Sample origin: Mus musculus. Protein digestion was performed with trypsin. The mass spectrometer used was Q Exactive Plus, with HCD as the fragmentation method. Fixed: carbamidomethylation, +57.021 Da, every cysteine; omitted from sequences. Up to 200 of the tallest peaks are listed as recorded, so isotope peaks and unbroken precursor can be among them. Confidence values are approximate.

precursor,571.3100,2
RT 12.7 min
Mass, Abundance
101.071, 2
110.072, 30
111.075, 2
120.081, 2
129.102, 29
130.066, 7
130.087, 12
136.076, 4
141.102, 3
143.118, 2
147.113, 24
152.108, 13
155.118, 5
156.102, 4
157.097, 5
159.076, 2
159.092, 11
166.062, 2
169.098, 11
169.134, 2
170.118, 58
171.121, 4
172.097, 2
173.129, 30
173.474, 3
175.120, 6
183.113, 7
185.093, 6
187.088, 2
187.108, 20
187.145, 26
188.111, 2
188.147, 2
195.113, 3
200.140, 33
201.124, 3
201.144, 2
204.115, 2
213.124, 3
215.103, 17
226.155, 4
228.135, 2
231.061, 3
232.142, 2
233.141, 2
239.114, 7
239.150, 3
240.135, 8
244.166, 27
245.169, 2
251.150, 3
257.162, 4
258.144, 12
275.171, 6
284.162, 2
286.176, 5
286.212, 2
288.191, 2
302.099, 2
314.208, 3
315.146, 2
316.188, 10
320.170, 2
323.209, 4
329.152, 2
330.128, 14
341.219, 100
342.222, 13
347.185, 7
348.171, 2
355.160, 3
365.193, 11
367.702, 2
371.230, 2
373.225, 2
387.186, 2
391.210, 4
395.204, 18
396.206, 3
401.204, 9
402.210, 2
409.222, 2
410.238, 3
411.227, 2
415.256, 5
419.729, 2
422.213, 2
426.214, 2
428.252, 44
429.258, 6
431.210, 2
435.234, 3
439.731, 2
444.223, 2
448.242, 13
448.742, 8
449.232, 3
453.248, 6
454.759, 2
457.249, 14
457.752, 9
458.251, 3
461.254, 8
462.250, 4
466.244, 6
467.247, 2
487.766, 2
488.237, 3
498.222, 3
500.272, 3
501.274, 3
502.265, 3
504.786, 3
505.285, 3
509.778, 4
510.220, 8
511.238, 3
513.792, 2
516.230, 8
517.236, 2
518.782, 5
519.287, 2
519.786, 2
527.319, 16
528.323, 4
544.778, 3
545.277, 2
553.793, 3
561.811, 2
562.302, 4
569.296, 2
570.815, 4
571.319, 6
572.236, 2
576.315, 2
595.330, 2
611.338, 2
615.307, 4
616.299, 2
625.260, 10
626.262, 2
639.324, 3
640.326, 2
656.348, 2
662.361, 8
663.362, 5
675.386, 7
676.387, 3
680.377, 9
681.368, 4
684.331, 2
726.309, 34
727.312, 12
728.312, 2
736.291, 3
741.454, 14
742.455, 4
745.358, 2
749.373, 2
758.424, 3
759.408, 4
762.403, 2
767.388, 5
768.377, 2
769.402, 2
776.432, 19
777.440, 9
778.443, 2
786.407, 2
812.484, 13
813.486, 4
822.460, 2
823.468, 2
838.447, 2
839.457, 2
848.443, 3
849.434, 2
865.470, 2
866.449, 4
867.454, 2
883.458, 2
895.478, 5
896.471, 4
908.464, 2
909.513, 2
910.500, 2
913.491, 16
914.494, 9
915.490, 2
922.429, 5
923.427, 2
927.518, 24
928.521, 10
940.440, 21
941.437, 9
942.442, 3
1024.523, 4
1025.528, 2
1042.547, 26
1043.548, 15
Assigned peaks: 129.102 (y1-H2O), 130.087 (y1-NH3), 147.113 (y1), 187.108 (a2), 188.111 (a2 M+1), 215.103 (b2), 226.155 (y2-H2O), 244.166 (y2), 245.169 (y2 M+1), 284.162 (internal VSP), 302.099 (internal DDA), 323.209 (y3-H2O), 330.128 (b3), 341.219 (y3), 342.222 (y3 M+1), 371.230 (y6(2+)), 401.204 (b7(2+)), 410.238 (y4-H2O), 411.227 (y4-NH3), 428.252 (y4), 429.258 (y4 M+1), 500.272 (internal DAK(hib)V), 516.230 (internal DDAK(hib)), 517.236 (internal DDAK(hib) M+1), 527.319 (y5), 528.323 (y5 M+1), 562.302 (prec-H2O(2+)), 741.454 (y6), 742.455 (y6 M+1), 812.484 (y7), 813.486 (y7 M+1), 909.513 (y8-H2O), 927.518 (y8), 928.521 (y8 M+1), 1024.523 (y9-H2O), 1025.528 (y9-H2O M+1), 1042.547 (y9), 1043.548 (y9 M+1)
Best match: VDDAK(hib)VSPPK
Assignment confidence: highly likely
Alternative assignments: none close
PTMs: hydroxyisobutyrylation on K5 | Monoisotopic mass: 1140.6027 Da | Precursor error: +2.4 ppm | Protein: NADH dehydrogenase [ubiquinone] iron-sulfur protein 2, mitochondrial (Ndufs2, Q91WD5) | Residues: 358-367 | Organism: Mus musculus | Measured neutral mass: 1140.605 Da | Order not fixed by the main ion series: none